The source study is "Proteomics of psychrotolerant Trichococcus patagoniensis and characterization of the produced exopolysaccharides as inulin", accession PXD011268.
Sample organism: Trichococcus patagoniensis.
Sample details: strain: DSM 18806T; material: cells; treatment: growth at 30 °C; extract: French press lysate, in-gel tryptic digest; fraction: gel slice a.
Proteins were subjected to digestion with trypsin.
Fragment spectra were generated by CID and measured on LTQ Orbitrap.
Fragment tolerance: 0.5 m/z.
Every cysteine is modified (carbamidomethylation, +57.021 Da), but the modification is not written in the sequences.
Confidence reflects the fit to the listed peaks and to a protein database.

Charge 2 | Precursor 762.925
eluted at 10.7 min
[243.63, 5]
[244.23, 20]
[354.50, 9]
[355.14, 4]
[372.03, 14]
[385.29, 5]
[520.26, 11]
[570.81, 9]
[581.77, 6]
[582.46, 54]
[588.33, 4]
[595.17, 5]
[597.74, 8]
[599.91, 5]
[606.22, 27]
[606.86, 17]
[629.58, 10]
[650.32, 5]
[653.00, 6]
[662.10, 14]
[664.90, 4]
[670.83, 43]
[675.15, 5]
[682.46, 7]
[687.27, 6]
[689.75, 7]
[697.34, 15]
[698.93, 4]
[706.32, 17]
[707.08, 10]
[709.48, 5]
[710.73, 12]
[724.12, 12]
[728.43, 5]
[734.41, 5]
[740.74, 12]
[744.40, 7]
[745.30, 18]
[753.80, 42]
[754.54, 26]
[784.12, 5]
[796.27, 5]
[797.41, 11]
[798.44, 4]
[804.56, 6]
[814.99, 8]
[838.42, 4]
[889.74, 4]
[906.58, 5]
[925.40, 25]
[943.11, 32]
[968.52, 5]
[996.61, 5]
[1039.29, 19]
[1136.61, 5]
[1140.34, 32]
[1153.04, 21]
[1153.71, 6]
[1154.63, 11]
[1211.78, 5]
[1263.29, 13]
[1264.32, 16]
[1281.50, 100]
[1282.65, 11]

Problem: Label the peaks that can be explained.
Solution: 244.23 y2 +PK; 372.03 y3 +Q; 582.46 y5 +PI; 838.42 y7 +QK; 925.40 y8 +S; 1039.29 y9 +N; 520.26 y9 2+; 1140.34 y10 +T; 570.81 y10 2+; 606.22 y11 2+ +A; 670.83 y12 2+ +E; 706.32 y13 2+ +A; 687.27 b7; 814.99 b8 +Q; 943.11 b9 +K; 1281.50 b12 +PIQ; 355.14 y3-NH3; 697.34 y13-H2O 2+; 1136.61 b11-NH3; 753.80 precursor-H2O 2+; 1282.65 b12 isotope

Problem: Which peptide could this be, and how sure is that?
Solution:
  IAEATNSQKPIQPK - 0.99

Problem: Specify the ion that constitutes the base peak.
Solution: m/z 1281.50: b12, the first 12 residues (IAEATNSQKPIQ), charge 1+.

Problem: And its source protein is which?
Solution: AIPR protein (C8U37_103125, A0A2T5IPM6), residues 333 to 346.